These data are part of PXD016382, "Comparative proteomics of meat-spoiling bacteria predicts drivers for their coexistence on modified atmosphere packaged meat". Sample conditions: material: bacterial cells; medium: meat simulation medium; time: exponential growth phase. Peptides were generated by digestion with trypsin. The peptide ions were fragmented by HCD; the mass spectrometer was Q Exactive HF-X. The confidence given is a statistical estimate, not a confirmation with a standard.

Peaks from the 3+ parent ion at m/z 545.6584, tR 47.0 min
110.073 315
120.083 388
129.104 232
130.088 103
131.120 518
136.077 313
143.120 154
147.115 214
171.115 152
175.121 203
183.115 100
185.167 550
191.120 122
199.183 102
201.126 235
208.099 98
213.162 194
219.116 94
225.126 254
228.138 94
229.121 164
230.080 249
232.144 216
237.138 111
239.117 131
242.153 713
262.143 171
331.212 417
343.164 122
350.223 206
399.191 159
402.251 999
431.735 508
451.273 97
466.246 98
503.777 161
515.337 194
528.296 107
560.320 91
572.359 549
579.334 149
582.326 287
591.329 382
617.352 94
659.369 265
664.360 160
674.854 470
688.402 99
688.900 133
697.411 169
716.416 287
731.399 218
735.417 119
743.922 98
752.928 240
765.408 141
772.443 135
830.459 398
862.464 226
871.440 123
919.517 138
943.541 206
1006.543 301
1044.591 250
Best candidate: LQLVHTLNGSGLAVGR (secure, 99%)
Elemental formula: C71H123N23O21
Monoisotopic mass: 1633.9264 Da
Precursor error: +16.5 ppm
Bond coverage: 12 of 15
Neutral mass: 1633.953 Da
Order not fixed by the main ion series: L1-Q2, L3-V4, G9-S10
Peaks accounted for:
y1 +R: 175.121
y2 +G: 232.144
y3 +V: 331.212
y4 +A: 402.251
y5 +L: 515.337
y6 +G: 572.359
y8 +GS: 716.416
y9 +N: 830.459
y10 +L: 943.541
y11 +T: 1044.591
y12(2+) +H: 591.329
y14(2+) +LV: 697.411
b2 +LQ: 242.153
b12(2+): 617.352
y12-H2O(2+): 582.326
y14-H2O(2+): 688.402
y14-NH3(2+): 688.900
y15-NH3(2+): 752.928
b2-NH3: 225.126
b8-H2O(2+): 451.273
int GL-CO: 143.120
int GL: 171.115
int LV-CO: 185.167
int LV: 213.162
int LN: 228.138
int VH: 237.138
int HT: 239.117
int LVH: 350.223
int HTLN: 466.246
imm(H): 110.073